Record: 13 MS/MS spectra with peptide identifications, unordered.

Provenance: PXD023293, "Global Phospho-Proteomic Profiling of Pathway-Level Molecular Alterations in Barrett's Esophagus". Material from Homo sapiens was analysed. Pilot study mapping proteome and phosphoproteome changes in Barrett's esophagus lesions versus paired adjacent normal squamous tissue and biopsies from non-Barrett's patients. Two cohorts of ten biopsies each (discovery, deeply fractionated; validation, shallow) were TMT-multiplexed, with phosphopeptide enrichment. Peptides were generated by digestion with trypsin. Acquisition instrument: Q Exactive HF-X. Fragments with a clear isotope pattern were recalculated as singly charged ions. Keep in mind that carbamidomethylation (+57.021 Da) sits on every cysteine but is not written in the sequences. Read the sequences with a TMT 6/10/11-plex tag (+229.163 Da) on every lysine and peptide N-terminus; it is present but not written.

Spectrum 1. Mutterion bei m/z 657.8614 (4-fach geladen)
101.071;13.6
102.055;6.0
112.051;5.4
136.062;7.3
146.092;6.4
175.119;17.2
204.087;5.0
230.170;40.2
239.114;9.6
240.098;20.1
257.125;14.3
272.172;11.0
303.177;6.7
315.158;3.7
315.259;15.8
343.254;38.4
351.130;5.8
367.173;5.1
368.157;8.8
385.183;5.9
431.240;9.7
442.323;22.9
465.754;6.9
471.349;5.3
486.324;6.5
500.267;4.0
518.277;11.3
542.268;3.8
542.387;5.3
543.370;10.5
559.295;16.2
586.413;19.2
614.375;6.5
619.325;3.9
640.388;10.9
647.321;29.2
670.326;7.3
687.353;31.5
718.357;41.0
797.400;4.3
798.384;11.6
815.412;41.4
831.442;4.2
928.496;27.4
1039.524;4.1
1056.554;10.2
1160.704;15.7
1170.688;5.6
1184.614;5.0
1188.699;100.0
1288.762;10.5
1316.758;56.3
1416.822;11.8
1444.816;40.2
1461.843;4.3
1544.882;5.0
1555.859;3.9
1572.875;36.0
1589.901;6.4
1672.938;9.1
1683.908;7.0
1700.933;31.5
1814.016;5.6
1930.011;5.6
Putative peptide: SNSEALKQQQQLQQQQQR
P(correct): 99%
Other contenders: n/a
Modified residues: only the fixed ones | Mass error: +0.8 ppm | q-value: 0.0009
Annotated peaks:
y1: 175.119
y2: 303.177
y4: 559.295
y5: 687.353
y6: 815.412
y7: 928.496
y8: 1056.554
y9: 1184.614
b3: 518.277
b4: 647.321
b5: 718.357
b6: 831.442
b7: 1188.699
b8: 1316.758
b9: 1444.816
b10: 1572.875
b11: 1700.933
b12: 1814.016
y4-NH3: 542.268
y5-NH3: 670.326
y6-NH3: 798.384
y8-NH3: 1039.524
b3-H2O: 500.267
b7-H2O: 1170.688
b10-NH3: 1555.859
b11-NH3: 1683.908
a4: 619.325
a7: 1160.704
a8: 1288.762
a9: 1416.822
a10: 1544.882
a11: 1672.938
internal QQ: 257.125
internal QQQ: 385.183
internal LK: 471.349
internal KQ: 486.324
internal ALK: 542.387
immonium Q: 101.071
immonium E: 102.055
cleaved tag: 230.170

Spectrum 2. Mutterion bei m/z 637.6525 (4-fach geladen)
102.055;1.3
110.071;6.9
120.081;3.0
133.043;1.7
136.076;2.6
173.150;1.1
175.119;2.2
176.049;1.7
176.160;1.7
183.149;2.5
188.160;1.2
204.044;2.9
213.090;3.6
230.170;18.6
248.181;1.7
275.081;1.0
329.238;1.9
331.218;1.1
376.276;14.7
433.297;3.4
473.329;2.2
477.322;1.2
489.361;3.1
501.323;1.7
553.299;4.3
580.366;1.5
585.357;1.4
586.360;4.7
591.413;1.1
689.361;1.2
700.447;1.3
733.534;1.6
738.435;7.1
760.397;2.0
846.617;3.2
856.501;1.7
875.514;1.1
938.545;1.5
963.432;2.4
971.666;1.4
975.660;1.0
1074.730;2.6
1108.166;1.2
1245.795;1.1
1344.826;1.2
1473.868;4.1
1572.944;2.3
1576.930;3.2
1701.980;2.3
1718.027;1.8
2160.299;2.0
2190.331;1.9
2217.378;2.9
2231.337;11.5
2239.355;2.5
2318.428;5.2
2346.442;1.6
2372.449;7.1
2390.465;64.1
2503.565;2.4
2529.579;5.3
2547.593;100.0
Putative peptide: TGLIKGSGTAEVELKK
P(correct): 90%
Other contenders: n/a
Modified residues: only the fixed ones | Mass error: -0.4 ppm | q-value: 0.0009
Annotated peaks:
y1: 376.276
y2: 733.534
y3: 846.617
y4: 975.660
y5: 1074.730
y11: 1576.930
y15: 2217.378
b1: 331.218
b3: 501.323
b5: 971.666
b10: 1344.826
b11: 1473.868
b12: 1572.944
b13: 1701.980
a3: 473.329
p: 2547.593
immonium E: 102.055
cleaved tag: 230.170

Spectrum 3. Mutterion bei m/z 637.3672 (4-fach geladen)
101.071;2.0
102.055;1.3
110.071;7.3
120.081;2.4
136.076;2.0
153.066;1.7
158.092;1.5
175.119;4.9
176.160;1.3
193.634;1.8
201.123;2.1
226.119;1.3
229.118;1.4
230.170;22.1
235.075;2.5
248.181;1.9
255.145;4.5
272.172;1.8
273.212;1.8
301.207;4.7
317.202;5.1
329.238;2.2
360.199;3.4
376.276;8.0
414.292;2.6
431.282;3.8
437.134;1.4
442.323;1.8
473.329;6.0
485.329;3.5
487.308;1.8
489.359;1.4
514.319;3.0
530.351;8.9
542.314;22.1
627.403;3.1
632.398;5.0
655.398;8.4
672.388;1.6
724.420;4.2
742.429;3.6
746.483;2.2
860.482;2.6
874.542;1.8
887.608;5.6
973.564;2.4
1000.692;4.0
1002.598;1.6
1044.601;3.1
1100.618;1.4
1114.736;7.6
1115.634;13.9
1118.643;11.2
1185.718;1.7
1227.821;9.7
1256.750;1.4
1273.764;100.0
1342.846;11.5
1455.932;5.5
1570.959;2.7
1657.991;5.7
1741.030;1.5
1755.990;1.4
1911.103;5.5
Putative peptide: SPQISM(ox)SDIDLNLKGPK
P(correct): 99%
Other contenders: n/a
Modified residues: oxidation on M6 | Mass error: +0.1 ppm | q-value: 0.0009
Annotated peaks:
y1: 376.276
y2: 473.329
y3: 530.351
y4: 887.608
y5: 1000.692
y6: 1114.736
y7: 1227.821
y8: 1342.846
y9: 1455.932
y10: 1570.959
y11: 1657.991
y16^2: 1115.634
b1: 317.202
b3: 542.314
b4: 655.398
b5: 742.429
y12-CH4SO: 1741.030
b5-H2O: 724.420
a3: 514.319
a4: 627.403
internal SM(ox)SD: 437.134
immonium Q: 101.071
cleaved tag: 230.170

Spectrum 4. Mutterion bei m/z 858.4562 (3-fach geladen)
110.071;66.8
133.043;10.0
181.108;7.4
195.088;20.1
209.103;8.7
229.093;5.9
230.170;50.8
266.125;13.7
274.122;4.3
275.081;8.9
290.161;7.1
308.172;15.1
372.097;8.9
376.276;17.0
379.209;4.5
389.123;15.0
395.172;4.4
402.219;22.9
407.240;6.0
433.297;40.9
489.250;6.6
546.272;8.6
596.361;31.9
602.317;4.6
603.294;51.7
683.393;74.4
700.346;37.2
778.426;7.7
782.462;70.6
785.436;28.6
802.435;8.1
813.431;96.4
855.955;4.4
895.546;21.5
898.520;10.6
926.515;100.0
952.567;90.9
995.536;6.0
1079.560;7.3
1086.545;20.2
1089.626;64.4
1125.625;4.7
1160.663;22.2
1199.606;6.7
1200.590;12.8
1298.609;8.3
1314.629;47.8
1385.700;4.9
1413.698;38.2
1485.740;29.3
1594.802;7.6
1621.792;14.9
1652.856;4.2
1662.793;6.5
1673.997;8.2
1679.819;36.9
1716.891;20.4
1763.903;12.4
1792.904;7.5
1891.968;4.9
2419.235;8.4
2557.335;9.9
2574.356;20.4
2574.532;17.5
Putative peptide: GDSGGPLLCNNVAHGIVSYGK
P(correct): 99%
Other contenders: n/a
Modified residues: only the fixed ones | Mass error: -0.2 ppm | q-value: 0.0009
Annotated peaks:
y1: 376.276
y2: 433.297
y3: 596.361
y4: 683.393
y5: 782.462
y6: 895.546
y7: 952.567
y8: 1089.626
y9: 1160.663
b2: 402.219
b3: 489.250
b4: 546.272
b5: 603.294
b6: 700.346
b7: 813.431
b8: 926.515
b9: 1086.545
b10: 1200.590
b11: 1314.629
b12: 1413.698
b14: 1621.792
a7: 785.436
a8: 898.520
a12: 1385.700
internal AH-CO: 181.108
internal HG: 195.088
internal AH: 209.103
internal NN: 229.093
internal AHG: 266.125
internal LC: 274.122
internal CN: 275.081
internal VAH: 308.172
internal AHGI: 379.209
internal CNN: 389.123
internal HGIV: 407.240
immonium H: 110.071
immonium C(cam): 133.043
cleaved tag: 230.170

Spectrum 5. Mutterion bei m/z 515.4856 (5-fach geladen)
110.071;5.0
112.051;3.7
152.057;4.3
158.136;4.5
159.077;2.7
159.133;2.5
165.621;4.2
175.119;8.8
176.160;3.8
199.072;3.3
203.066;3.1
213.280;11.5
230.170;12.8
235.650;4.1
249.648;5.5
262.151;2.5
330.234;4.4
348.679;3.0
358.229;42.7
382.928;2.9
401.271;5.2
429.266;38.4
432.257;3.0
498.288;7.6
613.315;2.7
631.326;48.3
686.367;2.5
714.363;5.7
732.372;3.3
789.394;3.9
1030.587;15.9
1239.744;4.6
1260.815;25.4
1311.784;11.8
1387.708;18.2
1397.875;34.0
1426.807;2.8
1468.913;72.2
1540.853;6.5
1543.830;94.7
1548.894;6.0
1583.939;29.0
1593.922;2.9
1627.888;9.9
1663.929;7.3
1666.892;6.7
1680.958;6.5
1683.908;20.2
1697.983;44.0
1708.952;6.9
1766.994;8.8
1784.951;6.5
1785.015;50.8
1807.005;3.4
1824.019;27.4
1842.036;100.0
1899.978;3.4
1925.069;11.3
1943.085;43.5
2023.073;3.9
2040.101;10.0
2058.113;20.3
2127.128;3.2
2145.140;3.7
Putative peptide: QASDTGSNDAHNKKAVSR
P(correct): 99%
Other contenders: n/a
Modified residues: only the fixed ones | Mass error: -0.4 ppm | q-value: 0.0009
Annotated peaks:
y1: 175.119
y2: 262.151
y4: 432.257
y6^3: 382.928
y7: 1260.815
y8: 1397.875
y9: 1468.913
y10: 1583.939
y11: 1697.983
y12: 1785.015
y13: 1842.036
y14: 1943.085
y15: 2058.113
y16: 2145.140
b1: 358.229
b2: 429.266
b4: 631.326
b5: 732.372
b6: 789.394
y11-NH3: 1680.958
y12-H2O: 1766.994
y13-H2O: 1824.019
y14-H2O: 1925.069
y15-H2O: 2040.101
y16-H2O: 2127.128
b3-H2O: 498.288
b4-H2O: 613.315
b5-H2O: 714.363
a1: 330.234
a2: 401.271
internal AS: 159.077
internal SD: 203.066
immonium H: 110.071
cleaved tag: 230.170

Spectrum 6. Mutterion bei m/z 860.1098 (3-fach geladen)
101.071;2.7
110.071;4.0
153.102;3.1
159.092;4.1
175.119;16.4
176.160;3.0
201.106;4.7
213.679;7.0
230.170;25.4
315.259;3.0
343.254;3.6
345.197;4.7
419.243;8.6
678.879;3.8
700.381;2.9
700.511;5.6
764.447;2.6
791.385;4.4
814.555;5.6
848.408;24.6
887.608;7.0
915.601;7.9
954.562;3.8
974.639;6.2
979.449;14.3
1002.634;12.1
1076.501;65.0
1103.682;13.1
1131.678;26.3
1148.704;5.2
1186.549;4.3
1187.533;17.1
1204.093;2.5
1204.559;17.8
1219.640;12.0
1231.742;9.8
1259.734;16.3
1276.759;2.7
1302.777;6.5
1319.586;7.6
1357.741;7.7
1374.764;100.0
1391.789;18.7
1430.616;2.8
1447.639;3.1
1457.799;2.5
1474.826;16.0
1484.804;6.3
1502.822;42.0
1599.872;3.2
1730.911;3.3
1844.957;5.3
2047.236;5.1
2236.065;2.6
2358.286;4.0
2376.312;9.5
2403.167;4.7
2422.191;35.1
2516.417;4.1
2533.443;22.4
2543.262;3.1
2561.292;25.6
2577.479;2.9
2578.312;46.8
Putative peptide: LKNTSEQDQPMGGWEMIR
P(correct): 99%
Other contenders: n/a
Modified residues: only the fixed ones | Mass error: -0.4 ppm | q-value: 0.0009
Annotated peaks:
y1: 175.119
y3: 419.243
y6: 791.385
y7: 848.408
y8: 979.449
y9: 1076.501
y10: 1204.559
y11: 1319.586
y12: 1447.639
y17: 2236.065
b1: 343.254
b2: 700.511
b3: 814.555
b4: 915.601
b5: 1002.634
b6: 1131.678
b7: 1259.734
b8: 1374.764
b9: 1502.822
b10: 1599.872
b11: 1730.911
b13: 1844.957
y10-H2O: 1186.549
y10-NH3: 1187.533
y12-NH3: 1430.616
b8-NH3: 1357.741
b8-H2O^2: 678.879
b9-H2O: 1484.804
a1: 315.259
a4: 887.608
a5: 974.639
a6: 1103.682
a7: 1231.742
a9: 1474.826
p: 2578.312
immonium Q: 101.071
immonium W: 159.092
cleaved tag: 230.170

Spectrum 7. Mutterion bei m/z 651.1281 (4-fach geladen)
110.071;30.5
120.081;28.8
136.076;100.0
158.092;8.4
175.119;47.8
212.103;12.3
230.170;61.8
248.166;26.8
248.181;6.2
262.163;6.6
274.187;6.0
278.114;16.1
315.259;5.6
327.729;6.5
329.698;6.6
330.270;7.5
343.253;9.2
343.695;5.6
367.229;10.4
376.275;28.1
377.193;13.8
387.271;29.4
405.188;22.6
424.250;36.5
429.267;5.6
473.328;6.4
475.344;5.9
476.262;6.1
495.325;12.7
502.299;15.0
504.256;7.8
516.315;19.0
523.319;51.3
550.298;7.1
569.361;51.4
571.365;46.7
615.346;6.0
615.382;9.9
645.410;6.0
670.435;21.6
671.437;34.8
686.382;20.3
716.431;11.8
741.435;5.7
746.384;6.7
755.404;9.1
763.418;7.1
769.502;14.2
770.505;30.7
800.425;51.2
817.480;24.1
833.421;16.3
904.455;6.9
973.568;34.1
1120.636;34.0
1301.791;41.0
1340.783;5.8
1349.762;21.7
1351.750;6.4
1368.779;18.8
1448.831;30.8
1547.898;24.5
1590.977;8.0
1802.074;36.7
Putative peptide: HGVYNPNKIFGVTTLDIVR
P(correct): 99%
Other contenders: n/a
Modified residues: only the fixed ones | Mass error: -0.4 ppm | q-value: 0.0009
Annotated peaks:
y1: 175.119
y2: 274.187
y3: 387.271
y4: 502.299
y5: 615.382
y6: 716.431
y7: 817.480
y9: 973.568
y10: 1120.636
y12: 1590.977
y14: 1802.074
b1: 367.229
b2: 424.250
b3: 523.319
b3^2: 262.163
b4: 686.382
b4^2: 343.695
b5: 800.425
b8: 1368.779
b9^2: 741.435
y1-NH3: 158.092
b8-NH3: 1351.750
a3: 495.325
a8: 1340.783
internal NP: 212.103
internal YN: 278.114
internal PNK: 569.361
immonium H: 110.071
immonium F: 120.081
immonium Y: 136.076
cleaved tag: 230.170

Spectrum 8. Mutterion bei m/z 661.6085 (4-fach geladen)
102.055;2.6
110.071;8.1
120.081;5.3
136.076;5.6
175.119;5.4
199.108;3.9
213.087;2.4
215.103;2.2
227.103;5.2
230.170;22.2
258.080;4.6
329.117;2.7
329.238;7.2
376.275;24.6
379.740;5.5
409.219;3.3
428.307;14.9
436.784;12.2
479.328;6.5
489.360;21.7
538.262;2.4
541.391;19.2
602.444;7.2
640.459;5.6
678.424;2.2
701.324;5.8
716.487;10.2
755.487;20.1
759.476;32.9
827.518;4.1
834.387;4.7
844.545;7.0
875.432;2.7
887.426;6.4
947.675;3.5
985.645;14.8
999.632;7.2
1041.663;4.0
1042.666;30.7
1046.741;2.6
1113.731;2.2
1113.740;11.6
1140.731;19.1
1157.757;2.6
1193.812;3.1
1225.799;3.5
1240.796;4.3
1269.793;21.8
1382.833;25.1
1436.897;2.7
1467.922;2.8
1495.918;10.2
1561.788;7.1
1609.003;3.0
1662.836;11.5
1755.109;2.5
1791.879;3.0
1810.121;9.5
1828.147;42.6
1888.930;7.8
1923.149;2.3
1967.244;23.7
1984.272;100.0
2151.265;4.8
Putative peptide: VVIVDPETGKEMSVYEAYR
P(correct): 99%
Other contenders: n/a
Modified residues: only the fixed ones | Mass error: +0.7 ppm | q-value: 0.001
Annotated peaks:
y1: 175.119
y3: 409.219
y4: 538.262
y5: 701.324
y7: 887.426
y11: 1561.788
y12: 1662.836
y13: 1791.879
y14: 1888.930
b1: 329.238
b2: 428.307
b3: 541.391
b4: 640.459
b5: 755.487
immonium E: 102.055
immonium Y: 136.076
cleaved tag: 230.170

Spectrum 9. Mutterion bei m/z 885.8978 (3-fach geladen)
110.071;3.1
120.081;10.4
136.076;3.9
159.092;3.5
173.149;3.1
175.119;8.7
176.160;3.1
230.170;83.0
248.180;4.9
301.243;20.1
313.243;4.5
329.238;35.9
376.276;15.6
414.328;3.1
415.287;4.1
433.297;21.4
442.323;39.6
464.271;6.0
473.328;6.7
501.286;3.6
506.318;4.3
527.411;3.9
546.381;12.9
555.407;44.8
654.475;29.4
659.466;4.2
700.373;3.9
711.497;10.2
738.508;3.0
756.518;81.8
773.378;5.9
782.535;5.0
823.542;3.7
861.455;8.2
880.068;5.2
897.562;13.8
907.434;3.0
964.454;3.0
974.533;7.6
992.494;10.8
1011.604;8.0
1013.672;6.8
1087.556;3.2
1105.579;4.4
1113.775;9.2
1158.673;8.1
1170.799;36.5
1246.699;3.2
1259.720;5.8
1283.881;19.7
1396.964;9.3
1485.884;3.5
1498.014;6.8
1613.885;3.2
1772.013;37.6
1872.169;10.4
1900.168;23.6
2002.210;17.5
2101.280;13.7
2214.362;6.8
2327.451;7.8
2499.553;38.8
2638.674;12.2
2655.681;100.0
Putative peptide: VLLVGADNFTLLGKPLLGK
P(correct): 99%
Other contenders: n/a
Modified residues: only the fixed ones | Mass error: +0.3 ppm | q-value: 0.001
Annotated peaks:
y1: 376.276
y2: 433.297
y3: 546.381
y4: 659.466
y5: 756.518
y6: 1113.775
y7: 1170.799
y8: 1283.881
y9: 1396.964
y10: 1498.014
y12^2: 880.068
y15: 2002.210
y16: 2101.280
y17: 2214.362
y18: 2327.451
b1: 329.238
b2: 442.323
b3: 555.407
b4: 654.475
b5: 711.497
b6: 782.535
b7: 897.562
b8: 1011.604
b9: 1158.673
b10: 1259.720
b12: 1485.884
b14: 1900.168
y2-H2O: 415.287
a1: 301.243
a2: 414.328
a3: 527.411
a14: 1872.169
p: 2655.681
immonium F: 120.081
cleaved tag: 230.170

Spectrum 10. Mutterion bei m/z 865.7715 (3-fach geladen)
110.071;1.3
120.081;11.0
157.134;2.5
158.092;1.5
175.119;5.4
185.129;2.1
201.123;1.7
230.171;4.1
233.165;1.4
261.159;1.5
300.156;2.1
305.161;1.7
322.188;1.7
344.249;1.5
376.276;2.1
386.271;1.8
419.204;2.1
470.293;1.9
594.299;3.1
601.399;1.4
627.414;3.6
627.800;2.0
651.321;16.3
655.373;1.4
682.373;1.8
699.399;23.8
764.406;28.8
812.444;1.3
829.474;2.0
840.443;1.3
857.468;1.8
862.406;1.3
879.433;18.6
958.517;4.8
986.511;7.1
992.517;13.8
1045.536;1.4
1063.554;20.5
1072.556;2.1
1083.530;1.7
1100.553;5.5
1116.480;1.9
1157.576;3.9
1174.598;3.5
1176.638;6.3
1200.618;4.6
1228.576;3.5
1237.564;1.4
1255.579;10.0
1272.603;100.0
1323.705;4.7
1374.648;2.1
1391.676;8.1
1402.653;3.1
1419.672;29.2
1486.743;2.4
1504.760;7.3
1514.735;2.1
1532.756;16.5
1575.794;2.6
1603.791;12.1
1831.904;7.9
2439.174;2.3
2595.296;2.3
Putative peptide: RTPDGTENGDFLALDLGGTNFR
P(correct): 99%
Other contenders: n/a
Modified residues: only the fixed ones | Mass error: -0.0 ppm | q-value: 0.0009
Annotated peaks:
y1: 175.119
y2: 322.188
y5: 594.299
y6: 651.321
y7: 764.406
y8: 879.433
y9: 992.517
y10: 1063.554
y11: 1176.638
y12: 1323.705
b1: 386.271
b4: 699.399
b6: 857.468
b7: 986.511
b8: 1100.553
b9: 1157.576
b10: 1272.603
b11: 1419.672
b12: 1532.756
b13: 1603.791
b15: 1831.904
y1-NH3: 158.092
y2-NH3: 305.161
y3-NH3: 419.204
y8-NH3: 862.406
y10-H2O: 1045.536
b2-NH3: 470.293
b4-NH3: 682.373
b6-NH3: 840.443
b8-NH3: 1083.530
b10-NH3: 1255.579
b10-H2O^2: 627.800
b11-NH3: 1402.653
b12-H2O: 1514.735
a6: 829.474
a7: 958.517
a8: 1072.556
a11: 1391.676
a12: 1504.760
a13: 1575.794
p: 2595.296
internal LA-CO: 157.134
internal LA: 185.129
internal FL-CO: 233.165
internal FL: 261.159
internal ALD: 300.156
immonium F: 120.081
cleaved tag: 230.171

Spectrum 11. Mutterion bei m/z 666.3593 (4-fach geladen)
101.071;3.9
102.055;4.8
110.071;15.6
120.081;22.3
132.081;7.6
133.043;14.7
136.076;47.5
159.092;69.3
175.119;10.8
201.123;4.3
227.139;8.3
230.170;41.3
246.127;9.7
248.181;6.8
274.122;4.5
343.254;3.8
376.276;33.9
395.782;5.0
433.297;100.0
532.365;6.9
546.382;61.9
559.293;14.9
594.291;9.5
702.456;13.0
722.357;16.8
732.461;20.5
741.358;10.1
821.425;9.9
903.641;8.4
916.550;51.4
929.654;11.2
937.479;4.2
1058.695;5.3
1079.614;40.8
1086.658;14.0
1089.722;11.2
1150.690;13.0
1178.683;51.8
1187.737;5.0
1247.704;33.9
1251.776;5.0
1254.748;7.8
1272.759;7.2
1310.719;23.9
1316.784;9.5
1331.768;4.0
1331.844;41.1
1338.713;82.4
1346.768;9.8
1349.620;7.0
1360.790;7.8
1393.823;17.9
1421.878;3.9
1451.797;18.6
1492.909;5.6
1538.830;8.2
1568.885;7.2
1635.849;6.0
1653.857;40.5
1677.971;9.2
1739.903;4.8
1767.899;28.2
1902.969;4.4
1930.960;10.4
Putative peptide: DVDYVCISDNYWLGKK
P(correct): 95%
Other contenders: n/a
Modified residues: only the fixed ones | Mass error: -0.0 ppm | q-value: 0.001
Annotated peaks:
y1: 376.276
y3^2: 395.782
y4: 903.641
y5: 1089.722
y9: 1568.885
b3: 559.293
b4: 722.357
b5: 821.425
immonium C(cam): 133.043
immonium Y: 136.076
immonium W: 159.092
cleaved tag: 230.170

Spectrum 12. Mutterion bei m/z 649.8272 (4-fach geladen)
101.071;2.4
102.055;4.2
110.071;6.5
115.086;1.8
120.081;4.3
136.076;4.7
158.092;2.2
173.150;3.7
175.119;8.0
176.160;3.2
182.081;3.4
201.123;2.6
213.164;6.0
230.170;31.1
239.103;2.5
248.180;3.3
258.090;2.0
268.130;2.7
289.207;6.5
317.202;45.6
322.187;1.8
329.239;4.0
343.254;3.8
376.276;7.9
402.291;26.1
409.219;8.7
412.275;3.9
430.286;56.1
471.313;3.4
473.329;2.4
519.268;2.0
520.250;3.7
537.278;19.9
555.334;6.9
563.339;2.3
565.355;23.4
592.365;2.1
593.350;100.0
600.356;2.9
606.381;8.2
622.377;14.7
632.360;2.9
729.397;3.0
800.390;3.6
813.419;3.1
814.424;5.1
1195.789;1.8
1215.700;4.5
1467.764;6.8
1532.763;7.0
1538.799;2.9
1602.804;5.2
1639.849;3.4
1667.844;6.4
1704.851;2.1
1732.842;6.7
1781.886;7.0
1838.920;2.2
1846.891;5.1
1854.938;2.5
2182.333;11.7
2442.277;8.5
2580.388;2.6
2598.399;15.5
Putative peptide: LQEEM(ox)LQREEAENTLQSFR
P(correct): 90%
Other contenders: n/a
Modified residues: oxidation on M5 | Mass error: -0.2 ppm | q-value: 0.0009
Annotated peaks:
y1: 175.119
y2: 322.187
y3: 409.219
y4: 537.278
b1: 343.254
b2: 471.313
b3: 600.356
b4: 729.397
b11: 1602.804
y1-NH3: 158.092
y4-H2O: 519.268
y4-NH3: 520.250
b10-CH4SO: 1467.764
b11-CH4SO: 1538.799
b12-CH4SO: 1667.844
b13-CH4SO: 1781.886
immonium Q: 101.071
immonium E: 102.055
immonium F: 120.081
cleaved tag: 230.170

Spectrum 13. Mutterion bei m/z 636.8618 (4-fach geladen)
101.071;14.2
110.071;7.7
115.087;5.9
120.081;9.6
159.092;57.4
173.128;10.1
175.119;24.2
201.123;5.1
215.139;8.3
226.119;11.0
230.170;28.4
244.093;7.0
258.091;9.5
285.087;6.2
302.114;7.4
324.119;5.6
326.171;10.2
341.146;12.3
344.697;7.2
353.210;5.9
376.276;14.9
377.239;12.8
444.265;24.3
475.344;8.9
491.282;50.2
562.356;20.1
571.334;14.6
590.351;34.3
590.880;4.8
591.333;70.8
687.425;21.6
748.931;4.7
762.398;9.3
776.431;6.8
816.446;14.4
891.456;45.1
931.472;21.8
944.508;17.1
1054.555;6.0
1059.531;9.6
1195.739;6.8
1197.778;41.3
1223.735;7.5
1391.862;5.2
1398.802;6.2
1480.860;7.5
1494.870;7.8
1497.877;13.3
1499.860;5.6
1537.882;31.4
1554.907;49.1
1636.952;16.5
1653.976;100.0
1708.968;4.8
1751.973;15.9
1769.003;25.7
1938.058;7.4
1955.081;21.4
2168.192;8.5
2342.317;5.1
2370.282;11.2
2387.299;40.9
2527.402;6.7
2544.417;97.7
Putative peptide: FNVWDVGGQDKIRPLWR
P(correct): 99%
Other contenders: n/a
Modified residues: only the fixed ones | Mass error: +0.6 ppm | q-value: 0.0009
Annotated peaks:
y1: 175.119
y4: 571.334
y7: 1197.778
y10: 1497.877
y11: 1554.907
y12: 1653.976
y13: 1769.003
y14: 1955.081
y16: 2168.192
b1: 377.239
b2: 491.282
b3: 590.351
b4: 776.431
b5: 891.456
y7-NH3^2: 590.880
y10-NH3: 1480.860
y11-NH3: 1537.882
y12-NH3: 1636.952
y13-NH3: 1751.973
y14-NH3: 1938.058
a3: 562.356
p: 2544.417
internal QD: 244.093
internal WD: 302.114
immonium Q: 101.071
immonium F: 120.081
immonium W: 159.092
cleaved tag: 230.170